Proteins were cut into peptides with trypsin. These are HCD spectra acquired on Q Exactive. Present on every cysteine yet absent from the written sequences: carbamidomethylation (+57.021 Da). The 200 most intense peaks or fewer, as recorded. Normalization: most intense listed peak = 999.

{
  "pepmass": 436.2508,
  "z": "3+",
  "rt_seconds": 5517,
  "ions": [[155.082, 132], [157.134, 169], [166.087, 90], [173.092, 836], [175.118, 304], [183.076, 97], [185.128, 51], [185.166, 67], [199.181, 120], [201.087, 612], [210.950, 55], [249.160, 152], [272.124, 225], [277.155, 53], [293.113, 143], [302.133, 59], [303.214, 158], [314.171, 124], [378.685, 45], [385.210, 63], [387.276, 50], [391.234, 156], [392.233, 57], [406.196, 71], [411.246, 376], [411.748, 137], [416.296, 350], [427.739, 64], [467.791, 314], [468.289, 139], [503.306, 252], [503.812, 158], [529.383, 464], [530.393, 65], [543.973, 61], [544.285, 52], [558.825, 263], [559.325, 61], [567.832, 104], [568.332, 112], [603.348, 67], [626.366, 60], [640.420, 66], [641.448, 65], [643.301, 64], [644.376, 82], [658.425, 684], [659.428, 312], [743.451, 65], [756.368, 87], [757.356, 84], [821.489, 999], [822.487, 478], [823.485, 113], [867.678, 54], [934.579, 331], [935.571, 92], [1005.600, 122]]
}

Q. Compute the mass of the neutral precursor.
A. The expression (m/z − 1.00728) × 3 evaluates to 1305.731 Da.

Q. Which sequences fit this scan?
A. TAEALYEIIKR
Probability: 99%

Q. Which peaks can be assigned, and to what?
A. 821.489 y6 | 173.092 b2 | 658.425 y5 | 201.087 internal AE | 822.487 y6 isotope | 529.383 y4 | 411.246 y6++ | 416.296 y3 | 934.579 y7 | 467.791 y7++ | 659.428 y5 isotope | 175.118 y1 | 558.825 y9-H2O++ | 503.306 y8++ | 272.124 internal AEA | 157.134 internal AL-CO | 303.214 y2 | 503.812 y8++ isotope | 249.160 internal LY-CO | 293.113 internal YE | 468.289 y7++ isotope | 411.748 y6++ isotope | 155.082 b2-H2O | 314.171 internal EAL | 1005.600 y8 | 823.485 y6 2nd isotope | 568.332 y9++ isotope | 567.832 y9++ | 183.076 internal AE-H2O | 406.196 internal LYE | 603.348 y10++ | 640.420 y5-H2O | 385.210 internal AEAL | 559.325 y9-H2O++ isotope | 302.133 b3 | 277.155 internal LY | 185.128 internal AL

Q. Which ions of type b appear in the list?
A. b2 and b3.

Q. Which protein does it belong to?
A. Glycerol-3-phosphate dehydrogenase [NAD(P)+] (gpsA, O67555), residues 276 to 286.